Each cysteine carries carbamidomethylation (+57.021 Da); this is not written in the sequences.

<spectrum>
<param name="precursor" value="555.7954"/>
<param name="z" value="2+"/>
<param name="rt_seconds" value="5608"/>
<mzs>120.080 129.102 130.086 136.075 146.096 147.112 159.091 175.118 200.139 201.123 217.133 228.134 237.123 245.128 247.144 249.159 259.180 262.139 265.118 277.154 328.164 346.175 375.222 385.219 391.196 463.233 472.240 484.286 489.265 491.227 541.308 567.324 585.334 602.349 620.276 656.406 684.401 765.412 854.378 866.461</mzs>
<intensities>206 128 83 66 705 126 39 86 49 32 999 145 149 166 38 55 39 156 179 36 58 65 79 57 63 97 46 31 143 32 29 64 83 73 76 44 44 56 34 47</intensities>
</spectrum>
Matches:
* (+26.02)-AFTYINLDK, high
Calculated mass: 1109.5757 Da; Precursor error: +0.5 ppm; Share of listed intensity explained: 68%; Bonds covered: 7 of 8; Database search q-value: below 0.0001; From protein: Transferrin receptor protein 1 (TFRC, P02786); Precursor neutral mass: 1109.576 Da; Order not shown by the fragments: A1-F2
Annotation: 120.080 (immonium F), 129.102 (y1-H2O+), 130.086 (y1-NH3+), 136.075 (immonium Y), 147.112 (y1+), 200.139 (IN-CO internal), 217.133 (a2+), 228.134 (IN internal), 237.123 (TY-CO internal), 245.128 (b2+), 249.159 (YI-CO internal), 262.139 (y2+), 265.118 (TY internal), 277.154 (YI internal), 328.164 (b3-H2O+), 346.175 (b3+), 375.222 (y3+), 391.196 (YIN internal), 472.240 (y4-NH3+), 489.265 (y4+), 491.227 (b4-H2O+), 602.349 (y5+), 765.412 (y6+), 866.461 (y7+)

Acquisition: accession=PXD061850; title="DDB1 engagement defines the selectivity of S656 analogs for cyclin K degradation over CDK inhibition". Organism(s): Homo sapiens. OCI-AML5 cells treated with DMSO or 8 µM S656 for 5 h, lysed in Triton X-100 buffer, trypsin digested; Q Exactive HF with FAIMS stepping six compensation voltages, m/z 540-661 window; PEAKS X Pro and DEP analysis. The protease here was trypsin. Acquisition: HCD on Q Exactive HF.